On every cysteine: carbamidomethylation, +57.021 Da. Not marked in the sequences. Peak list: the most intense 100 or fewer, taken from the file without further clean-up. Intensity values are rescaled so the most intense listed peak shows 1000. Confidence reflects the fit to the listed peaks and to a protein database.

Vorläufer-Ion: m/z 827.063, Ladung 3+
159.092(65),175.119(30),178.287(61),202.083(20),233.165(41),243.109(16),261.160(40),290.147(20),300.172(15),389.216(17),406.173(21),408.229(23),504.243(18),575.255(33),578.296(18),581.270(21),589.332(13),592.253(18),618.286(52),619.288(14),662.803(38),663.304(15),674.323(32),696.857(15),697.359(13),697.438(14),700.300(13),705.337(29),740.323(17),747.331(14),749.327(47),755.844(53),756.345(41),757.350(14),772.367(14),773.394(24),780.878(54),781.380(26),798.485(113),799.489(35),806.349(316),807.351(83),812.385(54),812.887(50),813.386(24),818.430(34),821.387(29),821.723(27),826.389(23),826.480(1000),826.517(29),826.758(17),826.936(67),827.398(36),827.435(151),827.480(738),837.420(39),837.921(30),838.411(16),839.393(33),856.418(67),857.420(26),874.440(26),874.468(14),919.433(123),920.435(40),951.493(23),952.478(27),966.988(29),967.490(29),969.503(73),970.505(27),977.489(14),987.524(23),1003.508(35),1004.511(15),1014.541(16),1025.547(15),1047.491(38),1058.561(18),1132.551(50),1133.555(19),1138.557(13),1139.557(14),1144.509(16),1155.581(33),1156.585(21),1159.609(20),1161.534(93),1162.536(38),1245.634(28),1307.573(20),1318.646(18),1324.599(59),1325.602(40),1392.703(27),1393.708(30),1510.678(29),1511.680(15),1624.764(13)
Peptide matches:
- SNNGSSPLVLWYNQLGMNDVDR (prob. 99%)
Monoisotopic mass: 2478.1598 Da; Intensity explained: 40%; Bonds covered: 15 of 21; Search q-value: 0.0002; Protein: Phosphoenolpyruvate synthase (ppsA, P23538); Observed mass: 2478.167 Da; Order not fixed by the main ion series: S1-N2, N3-S6, P7-V9
Fragment assignments: 159.092 is Imm-W; 175.119 is y1+; 202.083 is b2+; 243.109 is internal-NQ; 290.147 is y2+; 300.172 is internal-LW; 389.216 is y3+; 406.173 is internal-YNQ; 504.243 is y4+; 581.270 is y10++; 592.253 is internal-WYNQ; 618.286 is y5+; 619.288 is y5+ isotope; 662.803 is y11++; 663.304 is y11++ isotope; 740.323 is b8-NH3+; 747.331 is y12-NH3++; 749.327 is y6+; 755.844 is y12++; 756.345 is y12++ isotope; 806.349 is y7+; 807.351 is y7+ isotope; 812.385 is y13++; 812.887 is y13++ isotope; 813.386 is y13++ 2nd isotope; 821.387 is precursor-NH3+++; 821.723 is precursor-NH3+++ isotope; 838.411 is b9-H2O+; 839.393 is b9-NH3+; 856.418 is b9+; 857.420 is b9+ isotope; 919.433 is y8+; 920.435 is y8+ isotope; 951.493 is b10-H2O+; 952.478 is b10-NH3+; 966.988 is y16++; 967.490 is y16++ isotope; 969.503 is b10+; 970.505 is b10+ isotope; 1047.491 is y9+; 1138.557 is b11-NH3+; 1139.557 is y20++; 1144.509 is y10-NH3+; 1155.581 is b11+; 1156.585 is b11+ isotope; 1161.534 is y10+; 1162.536 is y10+ isotope; 1307.573 is y11-NH3+; 1318.646 is b12+; 1324.599 is y11+; 1325.602 is y11+ isotope; 1510.678 is y12+; 1511.680 is y12+ isotope

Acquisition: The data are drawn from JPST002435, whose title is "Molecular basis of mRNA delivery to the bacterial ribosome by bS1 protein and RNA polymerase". Sample species: Escherichia coli. Sample details: fraction: peptide SEC fraction 9. The peptides result from digestion with trypsin. These are HCD spectra acquired on Orbitrap Fusion Lumos.